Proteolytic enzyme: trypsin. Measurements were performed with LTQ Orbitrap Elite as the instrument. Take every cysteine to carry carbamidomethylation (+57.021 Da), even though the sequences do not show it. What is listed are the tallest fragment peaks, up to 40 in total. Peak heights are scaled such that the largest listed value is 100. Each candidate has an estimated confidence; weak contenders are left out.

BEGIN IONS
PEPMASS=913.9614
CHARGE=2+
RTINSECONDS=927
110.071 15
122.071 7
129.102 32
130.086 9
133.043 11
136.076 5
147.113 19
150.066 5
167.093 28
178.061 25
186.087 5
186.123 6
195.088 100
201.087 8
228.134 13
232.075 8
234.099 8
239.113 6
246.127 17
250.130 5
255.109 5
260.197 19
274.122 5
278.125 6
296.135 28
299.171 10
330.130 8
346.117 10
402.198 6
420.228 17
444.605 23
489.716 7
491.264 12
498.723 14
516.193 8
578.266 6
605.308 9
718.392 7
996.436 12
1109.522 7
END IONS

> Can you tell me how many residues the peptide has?
17 amino acid residues.

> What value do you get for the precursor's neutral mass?
By the relation M = (m/z − 1.00728) × 2, M is 1825.908 Da.

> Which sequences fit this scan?
1) GHTGKDAEEAILNACLK (99%)

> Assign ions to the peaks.
- 195.088: b2
- 129.102: y1-H2O
- 167.093: a2
- 296.135: b3
- 147.113: y1
- 260.197: y2
- 420.228: y3
- 246.127: int. CL-CO
- 110.071: H immonium
- 498.723: b10++
- 228.134: int. LN
- 996.436: b10
- 491.264: y4
- 133.043: C(cam) immonium
- 346.117: int. NAC
- 299.171: int. LNA
- 130.086: y1-NH3
- 605.308: y5
- 232.075: int. AC
- 201.087: int. AE
- 330.130: int. AEE
- 1109.522: b11
- 489.716: b10-H2O++
- 718.392: y6
- 278.125: b3-H2O
- 186.123: int. GK
- 578.266: b6-H2O
- 402.198: int. TGKD
- 239.113: int. HT
- 186.087: int. NA
- 274.122: int. CL

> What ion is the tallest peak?
Assignment for m/z 195.088: b2, i.e. the first 2 residues (GH), charge 1+.